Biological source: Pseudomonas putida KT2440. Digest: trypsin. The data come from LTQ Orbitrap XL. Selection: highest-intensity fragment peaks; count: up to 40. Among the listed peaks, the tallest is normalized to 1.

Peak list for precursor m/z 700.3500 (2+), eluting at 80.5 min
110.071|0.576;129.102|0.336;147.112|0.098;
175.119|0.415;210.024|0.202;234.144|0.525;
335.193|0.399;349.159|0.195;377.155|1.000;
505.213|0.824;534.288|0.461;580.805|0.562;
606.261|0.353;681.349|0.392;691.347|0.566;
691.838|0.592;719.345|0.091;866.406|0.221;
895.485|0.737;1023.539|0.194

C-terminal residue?
Lysine (K).

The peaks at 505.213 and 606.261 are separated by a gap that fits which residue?
Taking the difference yields 101.048, in agreement with threonine (T), residue mass 101.048.

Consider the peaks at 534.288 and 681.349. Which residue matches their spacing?
The two peaks differ by 147.061; this matches phenylalanine (F), residue mass 147.068.

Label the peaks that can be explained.
imm. H = 110.071, y1-H2O+ = 129.102, y1+ = 147.112, y2+ = 234.144, y3+ = 335.193, a3+ = 349.159, b3+ = 377.155, b4+ = 505.213, y5+ = 534.288, y10++ = 580.805, b5+ = 606.261, y6+ = 681.349, precursor-H2O++ = 691.347, precursor-NH3++ = 691.838, b6+ = 719.345, b7+ = 866.406, y8+ = 895.485, y9+ = 1023.539

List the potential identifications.
* [Gln->pyro-Glu]-QQHQTLFAQTSK [confident]

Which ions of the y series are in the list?
y1, y2, y3, y5, y6, y8, y9 and y10.

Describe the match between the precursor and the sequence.
Using the theoretical m/z of 700.3519, one obtains an error of -2.7 ppm.